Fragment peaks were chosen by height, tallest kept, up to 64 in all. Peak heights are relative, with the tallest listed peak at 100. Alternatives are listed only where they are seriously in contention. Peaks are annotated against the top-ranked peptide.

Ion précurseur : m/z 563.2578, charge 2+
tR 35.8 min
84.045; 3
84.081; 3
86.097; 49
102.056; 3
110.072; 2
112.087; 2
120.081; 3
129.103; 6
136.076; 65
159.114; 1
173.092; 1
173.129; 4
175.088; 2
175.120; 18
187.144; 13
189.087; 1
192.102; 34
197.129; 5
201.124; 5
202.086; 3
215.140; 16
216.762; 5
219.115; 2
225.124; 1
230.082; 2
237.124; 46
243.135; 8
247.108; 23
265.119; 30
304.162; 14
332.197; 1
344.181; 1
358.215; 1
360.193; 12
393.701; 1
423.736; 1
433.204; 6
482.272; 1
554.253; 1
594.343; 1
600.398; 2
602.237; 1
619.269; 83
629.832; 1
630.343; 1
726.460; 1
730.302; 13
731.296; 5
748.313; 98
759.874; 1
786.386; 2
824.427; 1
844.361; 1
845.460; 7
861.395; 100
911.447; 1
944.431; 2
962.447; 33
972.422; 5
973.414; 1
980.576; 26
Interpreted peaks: E-H2O immonium at 84.045 | L/I immonium at 86.097 | E immonium at 102.056 | R-NH3 immonium at 112.087 | Y immonium at 136.076 | y1 at 175.120 | int. TI-CO at 187.144 | int. TI-H2O at 197.129 | int. TI at 215.140 | int. IE-H2O at 225.124 | a2 at 237.124 | int. IE at 243.135 | b2-H2O at 247.108 | b2 at 265.119 | y2 at 304.162 | int. TIE at 344.181 | b3-H2O at 360.193 | y3 at 433.204 | precursor-H2O++ at 554.253 | y5-NH3 at 602.237 | y5 at 619.269 | y6-H2O at 730.302 | y6 at 748.313 | y7 at 861.395 | y8-H2O at 944.431 | y8 at 962.447
Suggested sequence: YTIEGEEER (0.99)
Modifications: none; Theoretical neutral mass: 1124.4986 Da; Species: Homo sapiens

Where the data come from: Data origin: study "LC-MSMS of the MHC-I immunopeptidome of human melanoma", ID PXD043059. Source organism: Homo sapiens. Sample conditions: extract: MHC class I immunoprecipitated peptides. Proteolytic digestion was not part of the sample preparation. Acquisition was done on orbitrap.